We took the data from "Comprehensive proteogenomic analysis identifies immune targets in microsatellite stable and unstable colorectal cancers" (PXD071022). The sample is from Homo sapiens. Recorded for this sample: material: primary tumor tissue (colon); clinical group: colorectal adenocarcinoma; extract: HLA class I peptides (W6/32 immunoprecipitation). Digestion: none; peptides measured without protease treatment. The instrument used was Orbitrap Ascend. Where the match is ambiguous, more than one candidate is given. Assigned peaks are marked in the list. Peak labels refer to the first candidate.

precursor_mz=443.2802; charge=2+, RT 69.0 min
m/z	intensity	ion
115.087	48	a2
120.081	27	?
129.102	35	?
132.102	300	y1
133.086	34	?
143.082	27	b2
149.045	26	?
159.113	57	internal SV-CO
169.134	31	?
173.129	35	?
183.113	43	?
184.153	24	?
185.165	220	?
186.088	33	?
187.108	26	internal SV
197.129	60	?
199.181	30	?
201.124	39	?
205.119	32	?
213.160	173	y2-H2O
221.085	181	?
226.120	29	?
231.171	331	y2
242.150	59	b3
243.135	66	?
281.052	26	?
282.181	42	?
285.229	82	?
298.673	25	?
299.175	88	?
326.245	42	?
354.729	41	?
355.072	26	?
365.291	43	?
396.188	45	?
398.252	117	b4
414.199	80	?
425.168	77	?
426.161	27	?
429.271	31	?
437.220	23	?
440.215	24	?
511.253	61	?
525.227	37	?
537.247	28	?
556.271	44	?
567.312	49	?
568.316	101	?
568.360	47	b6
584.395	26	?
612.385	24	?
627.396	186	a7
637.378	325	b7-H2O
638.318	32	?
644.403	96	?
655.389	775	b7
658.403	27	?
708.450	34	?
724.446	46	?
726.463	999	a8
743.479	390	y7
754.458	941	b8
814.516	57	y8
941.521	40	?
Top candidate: AAVRIGSVL, 0.99
Modified residues: none
Intensity explained: 68%
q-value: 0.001